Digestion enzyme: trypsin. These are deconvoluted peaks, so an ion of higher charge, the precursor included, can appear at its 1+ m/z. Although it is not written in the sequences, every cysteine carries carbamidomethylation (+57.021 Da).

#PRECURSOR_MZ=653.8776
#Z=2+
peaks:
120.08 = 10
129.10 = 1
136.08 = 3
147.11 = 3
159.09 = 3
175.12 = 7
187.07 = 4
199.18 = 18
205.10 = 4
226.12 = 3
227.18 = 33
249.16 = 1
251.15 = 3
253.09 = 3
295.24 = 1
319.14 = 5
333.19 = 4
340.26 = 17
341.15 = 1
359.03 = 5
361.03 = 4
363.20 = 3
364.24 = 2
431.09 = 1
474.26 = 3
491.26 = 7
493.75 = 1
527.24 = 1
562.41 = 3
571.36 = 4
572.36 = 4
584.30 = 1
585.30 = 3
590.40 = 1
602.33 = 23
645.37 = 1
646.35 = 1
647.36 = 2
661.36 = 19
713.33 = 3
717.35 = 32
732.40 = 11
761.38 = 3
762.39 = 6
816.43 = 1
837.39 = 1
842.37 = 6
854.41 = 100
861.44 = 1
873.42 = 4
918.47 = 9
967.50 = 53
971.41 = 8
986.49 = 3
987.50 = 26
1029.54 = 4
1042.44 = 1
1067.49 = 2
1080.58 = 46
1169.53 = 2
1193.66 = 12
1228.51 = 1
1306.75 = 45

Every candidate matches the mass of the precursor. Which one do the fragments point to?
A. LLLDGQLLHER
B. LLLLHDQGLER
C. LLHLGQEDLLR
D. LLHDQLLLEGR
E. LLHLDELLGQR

LLLLHDQGLER, candidate B.

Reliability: confident, 99%
What each peak is:
175.12 → y1
199.18 → a2
227.18 → b2
251.15 → int. LH
253.09 → int. HD
340.26 → b3
364.24 → int. LLH
474.26 → y4
562.41 → a5
585.30 → y5-NH3
590.40 → b5
602.33 → y5
645.37 → parent-NH3^2
717.35 → y6
837.39 → y7-NH3
854.41 → y7
967.50 → y8
1080.58 → y9
1193.66 → y10
1306.75 → parent